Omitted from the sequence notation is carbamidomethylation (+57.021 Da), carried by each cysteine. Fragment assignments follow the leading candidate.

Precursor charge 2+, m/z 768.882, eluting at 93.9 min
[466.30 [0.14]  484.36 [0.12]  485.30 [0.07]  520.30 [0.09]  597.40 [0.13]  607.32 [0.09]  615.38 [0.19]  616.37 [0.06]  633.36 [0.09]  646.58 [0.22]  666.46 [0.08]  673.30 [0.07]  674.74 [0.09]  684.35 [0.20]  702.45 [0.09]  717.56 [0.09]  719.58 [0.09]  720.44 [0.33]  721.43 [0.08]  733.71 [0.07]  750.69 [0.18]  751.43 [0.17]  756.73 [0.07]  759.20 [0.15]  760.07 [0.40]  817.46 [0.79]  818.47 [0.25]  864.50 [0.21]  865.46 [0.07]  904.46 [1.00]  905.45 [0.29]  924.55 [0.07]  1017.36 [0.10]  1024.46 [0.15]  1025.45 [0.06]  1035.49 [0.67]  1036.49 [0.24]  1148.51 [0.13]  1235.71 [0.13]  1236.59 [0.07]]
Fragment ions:
- y4, 520.30
- y5, 607.32
- y7, 817.46
- y8, 904.46
- y9, 1035.49
- y10, 1148.51
- y11, 1235.71
- b6, 633.36
- b5-H2O, 484.36
- b6-H2O, 615.38
- b7-H2O or y6-H2O, 702.45
- y6 or b7, 720.44
- precursor-H2O++, 760.07
- y7 isotope, 818.47
- y8 isotope, 905.45
- y9 isotope, 1036.49
- y11 isotope, 1236.59
Likeliest peptide: TSISLMSPLSSEER, probability 99%
PTMs: none
Chemical formula: C63H109N17O25S
Share of listed intensity explained: 66%
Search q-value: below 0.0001
Residues the ladder does not order: T1-I3, P8-L9, S11-R14

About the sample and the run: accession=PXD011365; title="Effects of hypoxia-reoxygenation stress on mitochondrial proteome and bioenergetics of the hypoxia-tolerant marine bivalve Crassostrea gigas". Sample from Magallana gigas. Recorded for this sample: material: gill mitochondria; extract: phosphoprotein-enriched mitochondrial proteins. Proteolysis was carried out with trypsin. Tandem mass spectra were obtained by CID. The fragment scans are low resolution (about ±0.5 m/z).